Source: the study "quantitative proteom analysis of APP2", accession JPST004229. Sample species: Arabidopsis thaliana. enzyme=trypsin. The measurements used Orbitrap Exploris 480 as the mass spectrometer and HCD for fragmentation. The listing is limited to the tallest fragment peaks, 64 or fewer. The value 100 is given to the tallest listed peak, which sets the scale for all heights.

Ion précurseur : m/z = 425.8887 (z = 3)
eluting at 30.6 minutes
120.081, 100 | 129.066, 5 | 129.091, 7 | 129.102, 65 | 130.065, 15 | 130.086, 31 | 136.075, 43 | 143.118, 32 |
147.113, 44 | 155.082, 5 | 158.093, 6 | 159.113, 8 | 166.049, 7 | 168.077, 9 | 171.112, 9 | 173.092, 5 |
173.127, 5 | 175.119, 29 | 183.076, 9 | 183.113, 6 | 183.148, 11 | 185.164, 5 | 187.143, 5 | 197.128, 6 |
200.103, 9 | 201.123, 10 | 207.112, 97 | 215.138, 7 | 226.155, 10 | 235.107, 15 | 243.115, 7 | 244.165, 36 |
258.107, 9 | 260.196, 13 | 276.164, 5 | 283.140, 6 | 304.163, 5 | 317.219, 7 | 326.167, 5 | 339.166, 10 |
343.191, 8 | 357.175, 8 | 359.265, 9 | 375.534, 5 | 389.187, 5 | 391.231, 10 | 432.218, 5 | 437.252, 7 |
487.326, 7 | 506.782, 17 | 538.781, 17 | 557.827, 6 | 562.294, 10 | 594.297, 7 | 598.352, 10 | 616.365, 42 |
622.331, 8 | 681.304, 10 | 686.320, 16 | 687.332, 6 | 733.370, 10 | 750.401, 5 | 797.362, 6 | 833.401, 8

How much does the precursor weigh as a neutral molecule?
Applying (m/z − 1.00728) × 3 yields 1274.644 Da.

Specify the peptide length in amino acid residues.
The peptide is 11 residues long.

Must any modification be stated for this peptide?
Yes, it carries oxidation on M6.

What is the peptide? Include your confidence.
1) AQGRPM(+15.99)IDFPK, probability 98%

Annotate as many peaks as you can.
immonium F = 120.08, y1-H2O = 129.10, y1-NH3 = 130.09, y1 = 147.11, b2-NH3 = 183.08, b2 = 200.10, b4^2 = 207.11, y2-H2O = 226.16, y2 = 244.17, y3 = 391.23, y7^2 = 432.22, y9-CH4SO^2 = 506.78, y9^2 = 538.78, y10-NH3^2 = 594.30

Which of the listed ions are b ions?
b2 and b4.